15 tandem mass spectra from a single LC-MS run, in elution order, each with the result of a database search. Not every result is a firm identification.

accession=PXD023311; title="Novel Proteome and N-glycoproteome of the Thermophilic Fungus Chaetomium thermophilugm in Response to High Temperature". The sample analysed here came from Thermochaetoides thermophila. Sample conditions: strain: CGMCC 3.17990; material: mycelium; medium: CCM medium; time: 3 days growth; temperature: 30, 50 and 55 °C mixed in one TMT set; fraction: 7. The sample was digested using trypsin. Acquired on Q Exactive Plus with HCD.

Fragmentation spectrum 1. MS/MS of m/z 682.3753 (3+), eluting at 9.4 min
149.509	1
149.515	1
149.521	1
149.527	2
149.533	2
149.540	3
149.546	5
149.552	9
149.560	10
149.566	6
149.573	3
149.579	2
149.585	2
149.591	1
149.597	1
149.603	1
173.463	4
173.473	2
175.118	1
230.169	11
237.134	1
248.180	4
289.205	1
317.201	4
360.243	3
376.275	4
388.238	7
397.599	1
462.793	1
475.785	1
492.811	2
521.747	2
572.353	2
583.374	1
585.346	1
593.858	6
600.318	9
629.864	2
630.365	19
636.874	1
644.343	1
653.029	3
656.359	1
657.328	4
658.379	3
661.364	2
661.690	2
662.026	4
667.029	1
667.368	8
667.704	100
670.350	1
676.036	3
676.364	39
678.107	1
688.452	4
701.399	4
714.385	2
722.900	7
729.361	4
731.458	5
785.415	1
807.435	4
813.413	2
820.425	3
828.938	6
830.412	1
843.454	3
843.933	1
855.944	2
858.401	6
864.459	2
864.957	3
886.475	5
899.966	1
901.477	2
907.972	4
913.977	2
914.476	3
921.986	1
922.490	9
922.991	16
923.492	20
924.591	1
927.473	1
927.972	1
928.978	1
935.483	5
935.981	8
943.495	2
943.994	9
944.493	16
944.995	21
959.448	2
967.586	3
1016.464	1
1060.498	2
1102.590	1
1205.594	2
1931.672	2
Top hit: unknown

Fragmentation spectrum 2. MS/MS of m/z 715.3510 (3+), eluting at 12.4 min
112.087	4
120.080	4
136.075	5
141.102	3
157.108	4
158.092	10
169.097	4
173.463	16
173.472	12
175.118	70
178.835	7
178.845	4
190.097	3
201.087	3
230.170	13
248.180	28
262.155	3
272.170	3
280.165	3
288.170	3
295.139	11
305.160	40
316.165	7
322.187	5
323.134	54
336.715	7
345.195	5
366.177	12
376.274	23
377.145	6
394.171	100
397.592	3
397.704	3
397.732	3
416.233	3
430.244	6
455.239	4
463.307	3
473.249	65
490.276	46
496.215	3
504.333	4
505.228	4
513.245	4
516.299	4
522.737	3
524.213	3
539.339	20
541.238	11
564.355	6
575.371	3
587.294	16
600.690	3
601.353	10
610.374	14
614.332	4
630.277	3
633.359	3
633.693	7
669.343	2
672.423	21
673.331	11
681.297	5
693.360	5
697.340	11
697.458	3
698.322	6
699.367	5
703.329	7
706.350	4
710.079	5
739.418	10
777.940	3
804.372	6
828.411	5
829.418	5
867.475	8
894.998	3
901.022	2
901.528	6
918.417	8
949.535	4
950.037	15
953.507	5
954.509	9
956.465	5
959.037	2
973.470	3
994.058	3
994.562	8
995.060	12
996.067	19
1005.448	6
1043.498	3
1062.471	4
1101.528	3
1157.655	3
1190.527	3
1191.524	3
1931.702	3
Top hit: no confident match

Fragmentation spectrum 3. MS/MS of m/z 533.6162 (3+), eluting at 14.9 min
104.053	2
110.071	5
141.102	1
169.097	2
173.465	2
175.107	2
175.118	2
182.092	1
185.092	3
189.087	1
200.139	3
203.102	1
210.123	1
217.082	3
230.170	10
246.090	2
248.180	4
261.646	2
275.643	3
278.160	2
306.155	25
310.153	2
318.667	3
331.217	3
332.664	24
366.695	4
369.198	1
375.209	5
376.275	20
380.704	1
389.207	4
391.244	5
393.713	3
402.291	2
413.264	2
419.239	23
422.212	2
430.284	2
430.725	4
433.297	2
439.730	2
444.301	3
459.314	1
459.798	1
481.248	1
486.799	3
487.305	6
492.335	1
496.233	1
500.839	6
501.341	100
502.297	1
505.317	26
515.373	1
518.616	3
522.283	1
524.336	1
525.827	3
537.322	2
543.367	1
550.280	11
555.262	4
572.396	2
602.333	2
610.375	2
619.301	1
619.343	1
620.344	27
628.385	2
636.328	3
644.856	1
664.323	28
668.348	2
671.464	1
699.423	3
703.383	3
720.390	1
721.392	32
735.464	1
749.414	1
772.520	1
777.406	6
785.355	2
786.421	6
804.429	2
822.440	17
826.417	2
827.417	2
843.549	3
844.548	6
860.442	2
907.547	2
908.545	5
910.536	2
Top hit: unidentified

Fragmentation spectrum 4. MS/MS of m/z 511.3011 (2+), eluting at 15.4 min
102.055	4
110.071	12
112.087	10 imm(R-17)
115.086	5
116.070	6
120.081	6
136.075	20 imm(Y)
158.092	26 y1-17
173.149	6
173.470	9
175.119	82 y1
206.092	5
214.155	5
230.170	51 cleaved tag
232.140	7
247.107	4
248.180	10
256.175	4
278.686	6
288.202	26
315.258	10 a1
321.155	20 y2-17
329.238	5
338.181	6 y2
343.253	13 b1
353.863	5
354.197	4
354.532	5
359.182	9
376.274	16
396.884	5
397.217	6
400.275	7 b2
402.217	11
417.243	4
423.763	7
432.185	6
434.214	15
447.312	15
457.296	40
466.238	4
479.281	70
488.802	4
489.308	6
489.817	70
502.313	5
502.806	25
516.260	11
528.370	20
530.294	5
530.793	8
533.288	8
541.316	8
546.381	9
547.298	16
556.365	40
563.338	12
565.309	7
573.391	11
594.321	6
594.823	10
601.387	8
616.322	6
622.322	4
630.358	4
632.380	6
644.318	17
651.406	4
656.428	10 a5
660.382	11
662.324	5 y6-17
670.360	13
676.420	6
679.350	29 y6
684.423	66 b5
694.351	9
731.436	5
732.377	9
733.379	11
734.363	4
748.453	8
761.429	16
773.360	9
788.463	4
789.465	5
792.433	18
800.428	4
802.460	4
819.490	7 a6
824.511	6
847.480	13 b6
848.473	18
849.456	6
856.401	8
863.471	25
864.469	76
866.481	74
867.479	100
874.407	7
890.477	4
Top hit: (tmt)-IGANVYR
Reliability: long shot
Close rivals: -

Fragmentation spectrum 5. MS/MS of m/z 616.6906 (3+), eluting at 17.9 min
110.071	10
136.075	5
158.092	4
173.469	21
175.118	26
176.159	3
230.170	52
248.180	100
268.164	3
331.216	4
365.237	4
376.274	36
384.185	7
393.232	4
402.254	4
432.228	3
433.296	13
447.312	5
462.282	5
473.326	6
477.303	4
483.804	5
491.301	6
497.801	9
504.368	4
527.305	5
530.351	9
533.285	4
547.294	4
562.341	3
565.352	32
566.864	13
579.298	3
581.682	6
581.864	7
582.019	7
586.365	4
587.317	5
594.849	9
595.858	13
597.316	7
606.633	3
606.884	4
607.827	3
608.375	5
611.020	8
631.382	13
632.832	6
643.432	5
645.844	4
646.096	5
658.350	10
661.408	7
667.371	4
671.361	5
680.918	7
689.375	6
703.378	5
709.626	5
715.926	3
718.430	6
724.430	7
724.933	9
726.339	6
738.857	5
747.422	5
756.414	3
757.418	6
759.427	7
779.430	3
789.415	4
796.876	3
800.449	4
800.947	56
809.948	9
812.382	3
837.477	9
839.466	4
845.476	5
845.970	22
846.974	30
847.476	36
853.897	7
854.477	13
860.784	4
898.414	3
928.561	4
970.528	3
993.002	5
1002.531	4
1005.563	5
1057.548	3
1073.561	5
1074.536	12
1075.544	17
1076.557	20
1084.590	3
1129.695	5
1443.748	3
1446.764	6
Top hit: no reliable match

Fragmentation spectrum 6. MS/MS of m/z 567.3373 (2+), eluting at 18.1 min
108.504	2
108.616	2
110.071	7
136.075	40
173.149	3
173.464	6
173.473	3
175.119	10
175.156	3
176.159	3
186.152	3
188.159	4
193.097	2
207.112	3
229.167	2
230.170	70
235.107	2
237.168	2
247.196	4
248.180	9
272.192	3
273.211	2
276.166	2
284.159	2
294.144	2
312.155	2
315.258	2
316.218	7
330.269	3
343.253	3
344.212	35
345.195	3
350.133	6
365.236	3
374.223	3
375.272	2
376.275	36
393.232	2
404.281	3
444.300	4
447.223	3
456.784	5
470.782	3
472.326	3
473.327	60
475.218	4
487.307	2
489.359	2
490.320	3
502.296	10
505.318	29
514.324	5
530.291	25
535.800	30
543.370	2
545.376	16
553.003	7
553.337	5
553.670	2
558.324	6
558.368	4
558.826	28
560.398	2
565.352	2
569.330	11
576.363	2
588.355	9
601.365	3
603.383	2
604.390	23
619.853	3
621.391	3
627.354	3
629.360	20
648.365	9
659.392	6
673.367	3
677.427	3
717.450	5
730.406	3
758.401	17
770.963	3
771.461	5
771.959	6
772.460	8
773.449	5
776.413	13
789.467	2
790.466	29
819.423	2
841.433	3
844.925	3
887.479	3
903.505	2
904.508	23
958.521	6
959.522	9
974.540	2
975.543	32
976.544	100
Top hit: no peptide assigned

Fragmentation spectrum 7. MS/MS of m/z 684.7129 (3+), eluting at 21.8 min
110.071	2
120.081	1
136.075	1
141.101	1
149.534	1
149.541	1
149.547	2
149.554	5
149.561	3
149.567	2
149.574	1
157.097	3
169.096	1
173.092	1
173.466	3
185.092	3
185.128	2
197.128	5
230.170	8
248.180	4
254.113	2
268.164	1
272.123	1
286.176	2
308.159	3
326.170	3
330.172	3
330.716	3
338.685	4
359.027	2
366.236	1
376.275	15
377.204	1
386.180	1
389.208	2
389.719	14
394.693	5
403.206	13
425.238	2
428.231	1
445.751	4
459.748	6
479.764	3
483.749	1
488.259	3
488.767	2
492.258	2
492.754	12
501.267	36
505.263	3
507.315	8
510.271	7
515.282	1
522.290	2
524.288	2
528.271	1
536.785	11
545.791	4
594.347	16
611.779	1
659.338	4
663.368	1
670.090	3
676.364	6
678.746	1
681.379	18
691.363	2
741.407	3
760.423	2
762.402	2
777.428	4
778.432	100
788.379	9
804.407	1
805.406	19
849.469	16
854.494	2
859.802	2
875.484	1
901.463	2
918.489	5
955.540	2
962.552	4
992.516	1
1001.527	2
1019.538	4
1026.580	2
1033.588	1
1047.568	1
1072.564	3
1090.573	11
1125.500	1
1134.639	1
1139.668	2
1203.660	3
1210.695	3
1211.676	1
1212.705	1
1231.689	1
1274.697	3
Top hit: no peptide assigned

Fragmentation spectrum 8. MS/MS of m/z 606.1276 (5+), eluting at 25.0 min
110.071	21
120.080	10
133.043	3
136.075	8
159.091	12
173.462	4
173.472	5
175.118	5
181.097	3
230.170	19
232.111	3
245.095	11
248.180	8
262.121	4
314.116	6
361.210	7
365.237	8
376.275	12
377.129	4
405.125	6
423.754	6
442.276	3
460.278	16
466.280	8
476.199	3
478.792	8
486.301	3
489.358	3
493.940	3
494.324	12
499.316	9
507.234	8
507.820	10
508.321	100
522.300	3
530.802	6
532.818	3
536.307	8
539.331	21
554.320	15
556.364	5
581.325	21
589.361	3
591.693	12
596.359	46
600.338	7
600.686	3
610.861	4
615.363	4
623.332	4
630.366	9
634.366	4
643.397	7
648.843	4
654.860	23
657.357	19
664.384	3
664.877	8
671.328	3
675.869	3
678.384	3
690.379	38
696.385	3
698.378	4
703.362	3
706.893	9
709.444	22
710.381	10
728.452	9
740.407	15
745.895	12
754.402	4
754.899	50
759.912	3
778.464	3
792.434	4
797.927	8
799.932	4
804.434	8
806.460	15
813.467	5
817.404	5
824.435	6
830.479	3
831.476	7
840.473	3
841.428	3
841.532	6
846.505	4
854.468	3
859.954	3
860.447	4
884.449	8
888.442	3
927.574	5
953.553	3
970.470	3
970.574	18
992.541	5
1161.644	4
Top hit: no peptide assigned

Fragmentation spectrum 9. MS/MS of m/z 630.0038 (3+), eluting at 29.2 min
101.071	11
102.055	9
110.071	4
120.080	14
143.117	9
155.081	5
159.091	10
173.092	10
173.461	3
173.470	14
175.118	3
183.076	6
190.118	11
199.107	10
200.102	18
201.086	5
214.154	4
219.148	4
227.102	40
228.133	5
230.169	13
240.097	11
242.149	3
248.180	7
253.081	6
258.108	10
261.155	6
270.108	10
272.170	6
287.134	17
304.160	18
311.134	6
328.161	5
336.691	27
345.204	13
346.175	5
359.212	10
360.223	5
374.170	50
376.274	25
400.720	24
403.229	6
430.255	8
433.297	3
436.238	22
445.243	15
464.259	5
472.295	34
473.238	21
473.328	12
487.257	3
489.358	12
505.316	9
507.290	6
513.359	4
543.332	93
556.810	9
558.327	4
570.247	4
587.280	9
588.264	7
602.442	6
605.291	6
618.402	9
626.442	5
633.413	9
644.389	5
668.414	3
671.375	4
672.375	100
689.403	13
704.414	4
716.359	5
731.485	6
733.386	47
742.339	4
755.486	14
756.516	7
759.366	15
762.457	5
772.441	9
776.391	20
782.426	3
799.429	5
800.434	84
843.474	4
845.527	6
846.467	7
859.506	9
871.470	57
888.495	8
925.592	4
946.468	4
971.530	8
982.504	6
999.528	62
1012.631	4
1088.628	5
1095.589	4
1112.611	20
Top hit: unidentified

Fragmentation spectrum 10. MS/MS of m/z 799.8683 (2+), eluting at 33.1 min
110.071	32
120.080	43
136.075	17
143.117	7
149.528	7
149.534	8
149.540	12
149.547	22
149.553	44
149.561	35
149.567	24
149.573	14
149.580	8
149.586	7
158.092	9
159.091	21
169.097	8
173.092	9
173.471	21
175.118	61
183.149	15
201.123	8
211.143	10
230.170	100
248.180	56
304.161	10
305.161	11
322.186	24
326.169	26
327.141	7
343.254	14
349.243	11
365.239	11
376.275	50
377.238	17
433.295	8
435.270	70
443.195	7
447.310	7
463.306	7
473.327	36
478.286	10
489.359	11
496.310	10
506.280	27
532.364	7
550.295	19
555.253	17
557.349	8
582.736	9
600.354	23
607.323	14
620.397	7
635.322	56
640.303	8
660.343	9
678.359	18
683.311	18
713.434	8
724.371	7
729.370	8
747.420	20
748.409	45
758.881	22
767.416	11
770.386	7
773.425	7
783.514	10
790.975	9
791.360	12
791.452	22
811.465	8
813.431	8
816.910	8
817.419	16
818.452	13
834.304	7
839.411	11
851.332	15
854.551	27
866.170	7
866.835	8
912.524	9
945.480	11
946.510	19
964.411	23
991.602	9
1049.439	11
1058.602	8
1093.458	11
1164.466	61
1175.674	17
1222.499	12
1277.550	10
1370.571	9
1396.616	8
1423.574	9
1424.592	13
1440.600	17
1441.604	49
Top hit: unassigned

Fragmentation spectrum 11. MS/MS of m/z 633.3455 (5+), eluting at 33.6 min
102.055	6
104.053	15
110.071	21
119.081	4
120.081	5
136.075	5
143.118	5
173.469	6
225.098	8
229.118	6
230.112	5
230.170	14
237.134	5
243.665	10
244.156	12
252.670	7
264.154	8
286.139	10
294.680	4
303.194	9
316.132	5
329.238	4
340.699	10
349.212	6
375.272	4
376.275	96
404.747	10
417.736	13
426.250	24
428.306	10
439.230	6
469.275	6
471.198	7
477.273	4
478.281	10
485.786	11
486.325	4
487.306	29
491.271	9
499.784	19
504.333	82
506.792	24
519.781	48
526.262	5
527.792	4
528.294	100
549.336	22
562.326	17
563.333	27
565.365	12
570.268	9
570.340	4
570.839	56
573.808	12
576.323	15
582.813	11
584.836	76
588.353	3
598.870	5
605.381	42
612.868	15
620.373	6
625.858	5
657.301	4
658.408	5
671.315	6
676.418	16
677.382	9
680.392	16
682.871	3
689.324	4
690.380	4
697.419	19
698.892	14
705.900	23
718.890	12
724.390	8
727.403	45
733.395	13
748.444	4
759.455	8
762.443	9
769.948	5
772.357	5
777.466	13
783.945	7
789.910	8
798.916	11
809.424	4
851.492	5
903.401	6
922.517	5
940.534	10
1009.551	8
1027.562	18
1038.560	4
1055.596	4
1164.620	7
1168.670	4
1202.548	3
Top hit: no confident match

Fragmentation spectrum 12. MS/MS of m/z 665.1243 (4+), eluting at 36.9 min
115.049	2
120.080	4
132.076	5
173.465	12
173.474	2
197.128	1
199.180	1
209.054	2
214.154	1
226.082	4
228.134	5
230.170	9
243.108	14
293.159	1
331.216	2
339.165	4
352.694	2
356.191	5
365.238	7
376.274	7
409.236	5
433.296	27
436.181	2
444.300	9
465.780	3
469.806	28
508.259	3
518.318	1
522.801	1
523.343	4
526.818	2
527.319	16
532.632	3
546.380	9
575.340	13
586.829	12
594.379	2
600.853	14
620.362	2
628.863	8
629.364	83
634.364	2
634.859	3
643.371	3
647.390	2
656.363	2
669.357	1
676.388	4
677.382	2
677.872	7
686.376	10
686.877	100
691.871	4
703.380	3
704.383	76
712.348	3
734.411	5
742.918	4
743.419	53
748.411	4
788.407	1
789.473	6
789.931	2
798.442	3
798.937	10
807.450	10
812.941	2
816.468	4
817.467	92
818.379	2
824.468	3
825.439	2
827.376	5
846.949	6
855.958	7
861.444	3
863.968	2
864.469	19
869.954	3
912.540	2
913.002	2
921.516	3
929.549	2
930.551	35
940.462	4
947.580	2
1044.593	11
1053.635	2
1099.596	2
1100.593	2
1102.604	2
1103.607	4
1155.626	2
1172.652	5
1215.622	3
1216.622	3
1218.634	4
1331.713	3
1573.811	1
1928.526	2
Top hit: none found

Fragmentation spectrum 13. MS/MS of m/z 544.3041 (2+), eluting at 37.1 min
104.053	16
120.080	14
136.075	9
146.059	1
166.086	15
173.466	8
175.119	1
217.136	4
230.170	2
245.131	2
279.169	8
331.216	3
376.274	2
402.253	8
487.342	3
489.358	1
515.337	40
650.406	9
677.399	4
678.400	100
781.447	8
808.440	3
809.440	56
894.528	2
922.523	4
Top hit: unidentified

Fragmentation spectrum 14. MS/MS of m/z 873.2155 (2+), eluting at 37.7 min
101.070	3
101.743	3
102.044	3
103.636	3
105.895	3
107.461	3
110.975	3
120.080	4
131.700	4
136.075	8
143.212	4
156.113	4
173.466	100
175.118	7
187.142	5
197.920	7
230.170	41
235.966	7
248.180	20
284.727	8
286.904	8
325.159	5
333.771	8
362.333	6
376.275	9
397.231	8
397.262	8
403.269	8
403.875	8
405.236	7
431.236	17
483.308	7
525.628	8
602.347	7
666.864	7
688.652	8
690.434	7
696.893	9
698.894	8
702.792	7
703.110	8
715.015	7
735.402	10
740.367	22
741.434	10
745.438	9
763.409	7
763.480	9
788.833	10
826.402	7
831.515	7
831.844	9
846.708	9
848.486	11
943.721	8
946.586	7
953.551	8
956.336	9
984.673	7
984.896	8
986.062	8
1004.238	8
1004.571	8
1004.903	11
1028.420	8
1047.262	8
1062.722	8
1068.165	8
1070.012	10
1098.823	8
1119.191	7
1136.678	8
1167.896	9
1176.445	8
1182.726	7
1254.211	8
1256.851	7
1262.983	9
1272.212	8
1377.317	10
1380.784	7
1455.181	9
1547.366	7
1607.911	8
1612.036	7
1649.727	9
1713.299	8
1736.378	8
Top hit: unidentified

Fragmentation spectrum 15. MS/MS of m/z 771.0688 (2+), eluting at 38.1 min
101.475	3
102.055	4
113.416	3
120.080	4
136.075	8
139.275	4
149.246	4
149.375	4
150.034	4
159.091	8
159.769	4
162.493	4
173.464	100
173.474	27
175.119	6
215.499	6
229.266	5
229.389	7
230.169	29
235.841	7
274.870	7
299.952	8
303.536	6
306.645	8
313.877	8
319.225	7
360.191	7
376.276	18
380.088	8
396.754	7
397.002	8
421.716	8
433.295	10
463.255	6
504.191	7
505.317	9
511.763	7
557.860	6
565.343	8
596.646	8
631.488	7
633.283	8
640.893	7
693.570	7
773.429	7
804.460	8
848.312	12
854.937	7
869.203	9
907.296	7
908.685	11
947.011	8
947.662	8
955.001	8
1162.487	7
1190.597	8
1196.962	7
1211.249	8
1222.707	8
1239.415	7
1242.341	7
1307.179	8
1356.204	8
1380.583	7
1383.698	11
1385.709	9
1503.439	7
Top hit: unassigned